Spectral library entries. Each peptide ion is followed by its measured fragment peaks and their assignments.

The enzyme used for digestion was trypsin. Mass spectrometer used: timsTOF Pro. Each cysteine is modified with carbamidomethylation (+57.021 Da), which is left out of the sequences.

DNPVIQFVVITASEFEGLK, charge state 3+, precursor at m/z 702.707
[196.045, 6]
[310.205, 6]
[327.128, 8] b3+
[367.230, 8]
[375.200, 9] internal-QFV
[392.738, 8]
[398.195, 9]
[438.272, 7] internal-PVIQ
[439.273, 10]
[446.264, 12] y4+
[449.263, 6]
[505.230, 8]
[523.253, 15]
[530.261, 7]
[539.283, 11] b5+
[554.798, 6]
[585.338, 19] internal-PVIQF
[593.332, 11] y5+
[627.277, 9]
[656.293, 7]
[667.339, 15] b6+
[682.665, 6]
[684.409, 26] internal-PVIQFV
[721.370, 22]
[765.440, 11]
[783.474, 29]
[801.480, 6]
[809.404, 45] y7+
[809.965, 6]
[814.413, 33] b7+
[880.438, 41] y8+
[896.446, 8] b8-NH3+
[913.491, 13] b8+
[981.485, 100] y9+
[996.509, 6]
[1013.545, 6]
[1094.573, 29] y10+
[1193.639, 20] y11+
[1402.387, 6]
[1430.335, 8]
Certainty: firm, 99%